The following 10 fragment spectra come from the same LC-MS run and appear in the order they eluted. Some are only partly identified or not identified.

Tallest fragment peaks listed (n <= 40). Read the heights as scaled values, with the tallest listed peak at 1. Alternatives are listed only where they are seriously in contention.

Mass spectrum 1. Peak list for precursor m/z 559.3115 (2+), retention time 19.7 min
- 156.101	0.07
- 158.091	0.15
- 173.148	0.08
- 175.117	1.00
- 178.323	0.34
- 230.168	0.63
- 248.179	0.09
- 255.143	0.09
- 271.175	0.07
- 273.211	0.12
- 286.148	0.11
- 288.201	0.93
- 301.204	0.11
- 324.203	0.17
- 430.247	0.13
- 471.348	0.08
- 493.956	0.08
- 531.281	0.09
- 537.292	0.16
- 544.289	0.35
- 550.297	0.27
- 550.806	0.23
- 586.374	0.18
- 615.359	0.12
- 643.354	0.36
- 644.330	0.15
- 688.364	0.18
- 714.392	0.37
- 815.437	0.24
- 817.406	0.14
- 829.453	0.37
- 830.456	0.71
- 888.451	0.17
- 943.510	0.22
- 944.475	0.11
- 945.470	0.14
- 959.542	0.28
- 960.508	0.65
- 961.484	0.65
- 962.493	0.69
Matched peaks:
  158.091 y_1-NH3
  175.117 y_1
  230.168 whole tag
  273.211 a_1
  286.148 y_2-NH3
  301.204 b_1
  430.247 b_2
  544.289 b_3
  550.297 parent-H2O 2+
  615.359 a_4
  643.354 b_4
  688.364 y_6
  714.392 b_5
  815.437 b_6
  817.406 y_7
Proposed peptides:
1. [+229.1629]-AENVATQR 99%
Mods: a TMT 6/10/11-plex tag on the N-terminus; Backbone bonds with an ion: 7 of 7; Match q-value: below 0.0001; Protein match: Zinc finger protein 106 (ZNF106, Q9H2Y7); Position in protein: 927-934

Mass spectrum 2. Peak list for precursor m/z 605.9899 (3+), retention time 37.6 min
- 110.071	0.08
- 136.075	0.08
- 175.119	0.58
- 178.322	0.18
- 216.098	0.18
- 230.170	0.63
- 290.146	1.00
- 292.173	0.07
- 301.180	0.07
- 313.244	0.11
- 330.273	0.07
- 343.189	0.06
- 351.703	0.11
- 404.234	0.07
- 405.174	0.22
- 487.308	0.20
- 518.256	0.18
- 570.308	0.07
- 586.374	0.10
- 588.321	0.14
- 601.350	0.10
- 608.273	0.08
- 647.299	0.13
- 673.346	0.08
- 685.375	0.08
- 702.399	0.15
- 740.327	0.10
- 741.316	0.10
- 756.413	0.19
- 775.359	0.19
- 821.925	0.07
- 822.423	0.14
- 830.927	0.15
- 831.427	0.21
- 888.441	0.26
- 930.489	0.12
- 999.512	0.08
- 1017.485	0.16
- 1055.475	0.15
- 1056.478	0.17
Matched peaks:
  175.119 y_1
  230.170 whole tag
  290.146 y_2
  404.234 b_2
  570.308 b_4-H2O
  588.321 b_4
  673.346 y_5-NH3
  685.375 b_5
  756.413 b_6
Proposed peptides:
1. [+229.1629]-SSPSPALEQPFRDR 90%
Mods: a TMT 6/10/11-plex tag on the N-terminus; Backbone bonds with an ion: 6 of 13; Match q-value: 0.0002; Protein match: Synergin gamma (SYNRG, Q9UMZ2); Position in protein: 1084-1097

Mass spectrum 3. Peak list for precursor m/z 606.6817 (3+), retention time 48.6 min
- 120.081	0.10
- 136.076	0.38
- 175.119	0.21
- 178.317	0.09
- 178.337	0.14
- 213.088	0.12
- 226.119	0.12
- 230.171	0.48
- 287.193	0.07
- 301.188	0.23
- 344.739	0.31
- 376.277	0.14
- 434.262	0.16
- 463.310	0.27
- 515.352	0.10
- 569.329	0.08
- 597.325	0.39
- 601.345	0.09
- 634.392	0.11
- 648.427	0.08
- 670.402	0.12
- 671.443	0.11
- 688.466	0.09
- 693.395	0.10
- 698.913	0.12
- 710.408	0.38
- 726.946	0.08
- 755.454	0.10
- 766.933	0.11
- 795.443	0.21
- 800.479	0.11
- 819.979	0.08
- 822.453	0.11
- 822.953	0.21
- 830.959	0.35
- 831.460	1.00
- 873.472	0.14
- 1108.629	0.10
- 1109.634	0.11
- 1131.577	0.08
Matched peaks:
  120.081 F immonium
  136.076 Y immonium
  175.119 y_1
  230.171 whole tag
  287.193 b_1
  344.739 y_4 2+
  434.262 b_2
  515.352 y_2-NH3
  569.329 a_3
  597.325 b_3
  671.443 y_4-NH3
  688.466 y_4
  710.408 b_4
  800.479 y_5-NH3
  873.472 b_5
  1108.629 y_7
  1109.634 y_7 isotope
Proposed peptides:
1. [+229.1629]-GFYIYQEGVK[+229.1629]R 99%
Mods: a TMT 6/10/11-plex tag on the N-terminus and a TMT 6/10/11-plex tag on K10; Backbone bonds with an ion: 7 of 10; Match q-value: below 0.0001; Protein match: Trifunctional enzyme subunit alpha, mitochondrial (HADHA, P40939); Position in protein: 635-645

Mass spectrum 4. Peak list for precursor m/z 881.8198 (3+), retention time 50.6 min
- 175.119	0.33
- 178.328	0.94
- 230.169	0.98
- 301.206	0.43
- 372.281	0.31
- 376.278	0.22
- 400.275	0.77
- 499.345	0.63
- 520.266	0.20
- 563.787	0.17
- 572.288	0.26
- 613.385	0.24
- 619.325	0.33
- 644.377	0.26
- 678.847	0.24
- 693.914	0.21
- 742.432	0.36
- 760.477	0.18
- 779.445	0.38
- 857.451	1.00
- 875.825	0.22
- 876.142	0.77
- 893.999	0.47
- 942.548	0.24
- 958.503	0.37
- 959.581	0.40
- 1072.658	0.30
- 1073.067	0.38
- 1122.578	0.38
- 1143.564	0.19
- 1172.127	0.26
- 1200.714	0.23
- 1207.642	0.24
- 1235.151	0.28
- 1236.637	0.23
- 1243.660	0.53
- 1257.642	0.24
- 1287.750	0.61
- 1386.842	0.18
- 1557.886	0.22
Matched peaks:
  175.119 y_1
  230.169 whole tag
  301.206 b_1
  372.281 a_2
  400.275 b_2
  499.345 b_3
  613.385 b_4
  644.377 y_9 2+
  693.914 y_10 2+
  742.432 b_5
  760.477 y_4
  779.445 y_12 2+
  857.451 b_6
  875.825 parent-H2O 3+
  876.142 parent-NH3 3+
  893.999 y_14 2+
  942.548 y_6-NH3
  958.503 b_7
  959.581 y_6
  1072.658 y_7
  1073.067 y_17 2+
  1122.578 y_18 2+
  1143.564 b_9
  1172.127 y_19 2+
  1200.714 y_8
  1235.151 b_19 2+
  1257.642 b_10
  1287.750 y_9
  1386.842 y_10
  1557.886 y_12
Proposed peptides:
1. [+229.1629]-AVVNEDTQGNVSQLQAEVK[+229.1629]R 99%
Mods: a TMT 6/10/11-plex tag on the N-terminus and a TMT 6/10/11-plex tag on K19; Backbone bonds with an ion: 16 of 19; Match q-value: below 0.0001; Protein match: Kinesin-like protein KIF15 (KIF15, Q9NS87); Position in protein: 367-386

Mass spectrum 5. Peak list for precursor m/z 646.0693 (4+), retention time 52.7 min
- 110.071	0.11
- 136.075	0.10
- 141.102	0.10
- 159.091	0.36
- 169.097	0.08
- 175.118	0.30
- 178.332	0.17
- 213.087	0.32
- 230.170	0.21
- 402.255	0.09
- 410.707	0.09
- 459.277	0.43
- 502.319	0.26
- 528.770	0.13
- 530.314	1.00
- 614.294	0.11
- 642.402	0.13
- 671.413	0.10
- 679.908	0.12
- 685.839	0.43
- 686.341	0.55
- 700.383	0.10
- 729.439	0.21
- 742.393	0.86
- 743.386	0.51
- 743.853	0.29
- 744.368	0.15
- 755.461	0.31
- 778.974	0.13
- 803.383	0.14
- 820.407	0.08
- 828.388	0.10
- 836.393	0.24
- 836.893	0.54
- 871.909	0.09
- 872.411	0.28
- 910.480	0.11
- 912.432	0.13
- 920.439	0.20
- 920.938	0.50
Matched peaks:
  110.071 H immonium
  136.075 Y immonium
  141.102 int. AP-CO
  159.091 W immonium
  169.097 int. AP
  175.118 y_1
  213.087 int. PD
  230.170 whole tag
  402.255 b_2
  410.707 y_7 2+
  459.277 b_3
  502.319 a_4
  528.770 y_9 2+
  530.314 b_4
  685.839 y_11 2+
  686.341 y_11 2+ isotope
  742.393 b_6
  803.383 y_7-NH3
  820.407 y_7
  836.393 y_13 2+
  871.909 y_14 2+
  910.480 b_8
  920.439 y_15 2+
Proposed peptides:
1. [+229.1629]-TAGAPDPAWDWQHVGPGYRDR 99%
Mods: a TMT 6/10/11-plex tag on the N-terminus; Backbone bonds with an ion: 10 of 20; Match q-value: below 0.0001; Protein match: Nucleolar protein 3 (NOL3, O60936); Position in protein: 83-103

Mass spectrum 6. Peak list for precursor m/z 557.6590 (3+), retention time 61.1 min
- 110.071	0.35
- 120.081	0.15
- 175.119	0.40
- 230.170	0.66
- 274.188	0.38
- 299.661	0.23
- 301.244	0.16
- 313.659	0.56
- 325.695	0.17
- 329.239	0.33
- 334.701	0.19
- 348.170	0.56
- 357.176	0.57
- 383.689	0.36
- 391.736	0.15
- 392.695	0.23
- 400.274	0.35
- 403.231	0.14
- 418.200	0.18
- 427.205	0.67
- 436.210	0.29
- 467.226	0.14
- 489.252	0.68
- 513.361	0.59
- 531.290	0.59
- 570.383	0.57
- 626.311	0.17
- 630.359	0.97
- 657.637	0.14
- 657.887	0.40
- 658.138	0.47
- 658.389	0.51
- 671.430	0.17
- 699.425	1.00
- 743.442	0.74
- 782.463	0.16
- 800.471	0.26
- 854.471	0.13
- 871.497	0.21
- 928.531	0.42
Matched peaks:
  175.119 y_1
  230.170 whole tag
  274.188 y_2
  301.244 a_1
  329.239 b_1
  357.176 int. VQE
  400.274 b_2
  403.231 y_3
  513.361 b_3
  531.290 y_4
  570.383 b_4
  630.359 y_5
  671.430 a_5
  699.425 b_5
  743.442 y_6
  782.463 b_6-H2O
  800.471 b_6
  854.471 y_7-NH3
  871.497 y_7
  928.531 b_7
Proposed peptides:
1. [+229.1629]-VALGETQLVQEVR 99%
Mods: a TMT 6/10/11-plex tag on the N-terminus; Backbone bonds with an ion: 12 of 12; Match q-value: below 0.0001; Protein match: Probable RNA-binding protein 19 (RBM19, Q9Y4C8); Position in protein: 552-564

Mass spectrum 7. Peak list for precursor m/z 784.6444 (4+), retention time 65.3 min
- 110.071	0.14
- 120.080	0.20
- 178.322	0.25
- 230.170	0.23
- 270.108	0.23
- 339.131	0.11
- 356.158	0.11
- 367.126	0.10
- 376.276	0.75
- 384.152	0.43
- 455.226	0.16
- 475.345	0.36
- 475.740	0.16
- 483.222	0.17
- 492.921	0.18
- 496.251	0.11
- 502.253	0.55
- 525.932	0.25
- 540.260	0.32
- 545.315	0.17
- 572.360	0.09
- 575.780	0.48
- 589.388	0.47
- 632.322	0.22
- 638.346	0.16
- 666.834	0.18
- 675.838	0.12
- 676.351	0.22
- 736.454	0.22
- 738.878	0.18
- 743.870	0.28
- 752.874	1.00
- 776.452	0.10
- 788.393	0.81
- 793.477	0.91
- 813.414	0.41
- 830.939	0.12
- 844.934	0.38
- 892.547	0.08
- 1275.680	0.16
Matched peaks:
  110.071 H immonium
  120.080 F immonium
  230.170 whole tag
  376.276 y_1
  475.345 y_2
  572.360 y_4-NH3
  589.388 y_4
  736.454 y_5
Proposed peptides:
1. [+229.1629]-LMYEHNLQRTAC[+57.0215]NMTYGSFGGVK[+229.1629] 60%

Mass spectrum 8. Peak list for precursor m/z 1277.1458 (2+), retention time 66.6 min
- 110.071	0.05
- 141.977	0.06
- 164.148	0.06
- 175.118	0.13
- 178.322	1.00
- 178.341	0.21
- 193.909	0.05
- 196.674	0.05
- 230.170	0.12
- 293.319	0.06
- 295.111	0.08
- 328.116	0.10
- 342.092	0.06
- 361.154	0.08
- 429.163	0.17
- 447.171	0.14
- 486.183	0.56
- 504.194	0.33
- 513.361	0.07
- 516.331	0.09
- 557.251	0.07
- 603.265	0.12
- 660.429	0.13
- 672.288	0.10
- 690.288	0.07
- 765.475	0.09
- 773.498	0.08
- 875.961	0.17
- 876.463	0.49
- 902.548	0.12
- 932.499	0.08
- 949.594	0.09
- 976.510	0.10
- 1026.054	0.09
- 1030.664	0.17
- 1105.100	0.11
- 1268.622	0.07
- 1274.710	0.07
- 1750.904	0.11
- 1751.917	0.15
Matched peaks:
  175.118 y_1
  230.170 whole tag
  328.116 b_3-H2O
  429.163 b_4-H2O
  447.171 b_4
  486.183 b_5-H2O
  504.194 b_5
  603.265 b_6
  672.288 b_7-H2O
  690.288 b_7
  875.961 y_13 2+
  932.499 y_14 2+
  1030.664 y_7
  1268.622 parent-NH3 2+
  1274.710 y_9
  1750.904 y_13
  1751.917 y_13 isotope
Proposed peptides:
1. [+42.0106]-STDTGVSLPSYEEDQGSK[+229.1629]LIR 90%
Mods: acetylation on the N-terminus and a TMT 6/10/11-plex tag on K18; Backbone bonds with an ion: 8 of 20; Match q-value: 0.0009; Protein match: HIG1 domain family member 1A, mitochondrial (HIGD1A, Q9Y241); Position in protein: 2-22

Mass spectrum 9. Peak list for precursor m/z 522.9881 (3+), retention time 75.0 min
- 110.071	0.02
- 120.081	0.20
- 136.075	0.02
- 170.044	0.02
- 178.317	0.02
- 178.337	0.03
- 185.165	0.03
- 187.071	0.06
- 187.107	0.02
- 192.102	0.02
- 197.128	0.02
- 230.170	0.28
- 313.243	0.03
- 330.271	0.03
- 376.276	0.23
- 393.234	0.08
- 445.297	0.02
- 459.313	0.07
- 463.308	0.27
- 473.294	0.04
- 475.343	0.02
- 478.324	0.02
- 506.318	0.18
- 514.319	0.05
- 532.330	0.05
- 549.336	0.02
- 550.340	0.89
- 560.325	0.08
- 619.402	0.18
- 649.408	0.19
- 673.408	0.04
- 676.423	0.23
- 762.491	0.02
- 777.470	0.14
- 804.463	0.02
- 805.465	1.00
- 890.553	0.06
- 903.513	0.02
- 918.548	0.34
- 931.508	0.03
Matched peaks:
  136.075 Y immonium
  187.071 int. GE
  187.107 int. VS
  230.170 whole tag
  376.276 y_1
  393.234 b_1
  445.297 y_2-H2O
  463.308 y_2
  478.324 a_2
  506.318 b_2
  532.330 y_3-H2O
  550.340 y_3
  619.402 b_3
  649.408 y_4
  676.423 b_4
  762.491 y_5
  777.470 a_5
  805.465 b_5
  890.553 a_6
  918.548 b_6
Proposed peptides:
1. [+229.1629]-YLIGELVSSK[+229.1629] 99%
Mods: a TMT 6/10/11-plex tag on the N-terminus and a TMT 6/10/11-plex tag on K10; Backbone bonds with an ion: 9 of 9; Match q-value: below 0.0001

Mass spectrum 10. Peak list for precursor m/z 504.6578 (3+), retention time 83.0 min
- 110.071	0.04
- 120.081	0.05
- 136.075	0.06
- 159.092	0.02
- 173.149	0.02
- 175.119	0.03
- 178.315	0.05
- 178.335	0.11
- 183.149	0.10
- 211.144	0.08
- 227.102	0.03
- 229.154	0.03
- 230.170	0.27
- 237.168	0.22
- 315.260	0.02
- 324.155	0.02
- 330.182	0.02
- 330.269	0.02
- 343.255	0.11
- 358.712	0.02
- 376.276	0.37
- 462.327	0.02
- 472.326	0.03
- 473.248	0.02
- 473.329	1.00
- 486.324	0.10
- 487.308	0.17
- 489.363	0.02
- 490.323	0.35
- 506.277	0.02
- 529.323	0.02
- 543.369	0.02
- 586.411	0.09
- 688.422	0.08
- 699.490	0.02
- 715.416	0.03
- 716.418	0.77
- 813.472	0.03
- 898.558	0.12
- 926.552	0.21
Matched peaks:
  120.081 F immonium
  183.149 int. PL-CO
  211.144 int. PL
  227.102 int. PE
  230.170 whole tag
  237.168 y_2 2+
  315.260 a_1
  324.155 int. PEP
  343.255 b_1
  376.276 y_1
  462.327 a_2
  473.329 y_2
  490.323 b_2
  586.411 y_3
  688.422 a_4
  699.490 y_4
  716.418 b_4
  813.472 b_5
  898.558 a_6
  926.552 b_6
Proposed peptides:
1. [+229.1629]-LFPEPLLPK[+229.1629] 99%
Mods: a TMT 6/10/11-plex tag on the N-terminus and a TMT 6/10/11-plex tag on K9; Backbone bonds with an ion: 7 of 8; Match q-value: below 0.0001; Protein match: [F-actin]-monooxygenase MICAL3 (MICAL3, Q7RTP6); Position in protein: 1197-1205

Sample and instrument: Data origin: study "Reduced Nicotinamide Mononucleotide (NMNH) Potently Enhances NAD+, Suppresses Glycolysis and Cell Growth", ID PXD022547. Source species: Homo sapiens. Sample details: material: cultured cells. Proteins were digested with trypsin. Run on Orbitrap Fusion Lumos, fragmented with HCD.